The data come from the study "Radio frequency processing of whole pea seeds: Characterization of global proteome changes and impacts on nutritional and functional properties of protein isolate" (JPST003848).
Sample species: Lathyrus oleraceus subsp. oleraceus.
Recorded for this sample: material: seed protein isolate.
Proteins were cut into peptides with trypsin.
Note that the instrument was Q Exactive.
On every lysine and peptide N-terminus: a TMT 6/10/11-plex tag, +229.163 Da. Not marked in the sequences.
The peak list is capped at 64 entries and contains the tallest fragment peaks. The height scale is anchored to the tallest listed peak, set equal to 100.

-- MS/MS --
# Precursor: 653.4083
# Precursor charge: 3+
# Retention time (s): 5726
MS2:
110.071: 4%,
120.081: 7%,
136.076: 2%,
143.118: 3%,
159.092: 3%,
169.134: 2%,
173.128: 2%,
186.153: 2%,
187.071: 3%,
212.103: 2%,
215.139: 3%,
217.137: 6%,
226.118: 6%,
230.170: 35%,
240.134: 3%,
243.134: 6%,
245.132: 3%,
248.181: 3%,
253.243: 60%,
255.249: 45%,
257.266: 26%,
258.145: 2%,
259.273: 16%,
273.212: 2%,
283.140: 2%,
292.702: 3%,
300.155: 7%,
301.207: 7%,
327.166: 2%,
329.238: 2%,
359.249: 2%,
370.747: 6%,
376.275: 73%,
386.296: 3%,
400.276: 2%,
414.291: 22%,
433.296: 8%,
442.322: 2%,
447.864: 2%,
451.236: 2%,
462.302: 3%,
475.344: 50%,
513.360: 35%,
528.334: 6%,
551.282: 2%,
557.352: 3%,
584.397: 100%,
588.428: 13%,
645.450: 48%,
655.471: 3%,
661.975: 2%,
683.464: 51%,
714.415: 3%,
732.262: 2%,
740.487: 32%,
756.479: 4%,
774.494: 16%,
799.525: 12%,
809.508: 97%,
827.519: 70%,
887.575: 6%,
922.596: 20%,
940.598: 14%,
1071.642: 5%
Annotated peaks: 376.275 (y1); 475.344 (y2); 588.428 (y3); 645.450 (y4); 774.494 (y5); 887.575 (y6); 301.207 (b1); 414.291 (b2); 513.360 (b3); 584.397 (b4); 683.464 (b5); 740.487 (b6); 827.519 (b7); 940.598 (b8); 1071.642 (b9); 359.249 (y1-NH3); 756.479 (y5-H2O); 557.352 (y8-H2O++); 809.508 (b7-H2O); 922.596 (b8-H2O); 273.212 (a1); 386.296 (a2); 655.471 (a5); 799.525 (a7); 187.071 (internal-EG); 215.139 (internal-LE-CO); 217.137 (internal-LM-CO); 240.134 (internal-GSL-H2O); 243.134 (internal-LE); 245.132 (internal-LM); 258.145 (internal-GSL); 300.155 (internal-LEG); 230.170 (whole tag)
Peptide call: ALVAVGSLMLEGLVK
Conf.: confident
Modifications: only the fixed ones; Molecular formula: C84[13C]8H162N18[15N]2O23S; Matched intensity: 77%; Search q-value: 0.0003; Source protein: Phospholipase A-2-activating protein (KIW84_074342, A0A9D4ZXX3); Protein positions: 704-718; Organism: Pisum sativum; Precursor neutral mass: 1957.203 Da; Order taken from the database: none